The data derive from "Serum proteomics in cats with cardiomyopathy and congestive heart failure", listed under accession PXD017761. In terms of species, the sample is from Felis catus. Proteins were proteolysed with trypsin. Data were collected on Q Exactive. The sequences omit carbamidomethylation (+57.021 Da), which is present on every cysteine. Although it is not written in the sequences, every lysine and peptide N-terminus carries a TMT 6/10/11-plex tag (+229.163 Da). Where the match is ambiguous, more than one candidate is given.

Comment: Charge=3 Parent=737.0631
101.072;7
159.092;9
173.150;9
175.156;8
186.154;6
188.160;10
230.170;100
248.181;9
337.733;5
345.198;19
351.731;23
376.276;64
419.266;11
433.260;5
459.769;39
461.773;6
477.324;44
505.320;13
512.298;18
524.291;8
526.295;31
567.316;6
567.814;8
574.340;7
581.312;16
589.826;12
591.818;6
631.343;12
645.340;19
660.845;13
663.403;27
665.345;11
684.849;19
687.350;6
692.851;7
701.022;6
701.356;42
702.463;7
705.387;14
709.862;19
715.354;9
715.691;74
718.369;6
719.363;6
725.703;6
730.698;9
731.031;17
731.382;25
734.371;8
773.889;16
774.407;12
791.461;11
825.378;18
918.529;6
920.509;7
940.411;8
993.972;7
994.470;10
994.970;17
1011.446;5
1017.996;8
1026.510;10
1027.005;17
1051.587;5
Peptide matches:
1) KDTDENQEQWTK: 99%
Modified residues: only the fixed ones | Calculated monoisotopic mass: 2208.1631 Da | Matched intensity: 47% | Backbone bonds with an ion: 9 of 11 | Organism: Felis catus | Termini: one end was not made by the enzyme | Residues whose order the peaks leave open: K1-D2, T3-D4
Assignments:
- y1 +K, 376.276
- y2 +T, 477.324
- y3 +W, 663.403
- y4 +Q, 791.461
- y5 +E, 920.509
- b2^2+ +KD, 351.731
- b4 +TD, 918.529
- b4^2+, 459.769
- b5^2+ +E, 524.291
- b6^2+ +N, 581.312
- b7^2+ +Q, 645.340
- b8^2+ +E, 709.862
- b9^2+ +Q, 773.889
- b8-17^2+, 701.356
- parent-17^3+, 731.382
- imm(Q), 101.072
- imm(W), 159.092
- intact tag, 230.170